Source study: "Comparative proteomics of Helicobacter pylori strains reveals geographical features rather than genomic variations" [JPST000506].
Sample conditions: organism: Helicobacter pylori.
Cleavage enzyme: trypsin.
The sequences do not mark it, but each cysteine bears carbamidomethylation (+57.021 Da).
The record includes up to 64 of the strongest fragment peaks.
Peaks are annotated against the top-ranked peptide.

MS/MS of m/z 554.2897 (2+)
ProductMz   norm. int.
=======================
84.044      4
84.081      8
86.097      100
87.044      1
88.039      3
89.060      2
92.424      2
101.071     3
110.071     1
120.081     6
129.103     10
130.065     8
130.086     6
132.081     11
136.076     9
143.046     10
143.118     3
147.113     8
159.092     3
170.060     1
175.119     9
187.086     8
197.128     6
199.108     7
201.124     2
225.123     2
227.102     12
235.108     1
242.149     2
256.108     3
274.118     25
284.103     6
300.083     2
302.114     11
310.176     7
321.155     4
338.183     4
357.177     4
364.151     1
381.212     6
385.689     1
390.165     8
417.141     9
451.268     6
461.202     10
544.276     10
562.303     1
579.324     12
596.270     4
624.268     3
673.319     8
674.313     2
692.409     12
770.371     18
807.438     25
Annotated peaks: 147.113 is y1; 310.176 is y2; 381.212 is y3; 544.276 is y4; 673.319 is y5; 770.371 is y6; 385.689 is y6(2+); 225.123 is b2; 129.103 is y1-18; 130.086 is y1-17; 84.044 is a1; 197.128 is a2; 199.108 is int. PE-28; 227.102 is int. PE; 235.108 is int. YA; 364.151 is int. EYA; 390.165 is int. PEY; 461.202 is int. PEYA; 624.268 is int. PEYAY; 84.081 is imm K-17; 86.097 is imm L/I; 101.071 is imm Q; 136.076 is imm Y
Possible identities:
  [Gln->pyro-Glu]-QLLPEYAYK [near certain]
Molecular formula: C54H78N10O15 | Theoretical neutral mass: 1106.5648 Da | Bond coverage: 7 of 8 | Residues the ladder does not order: Q1-L2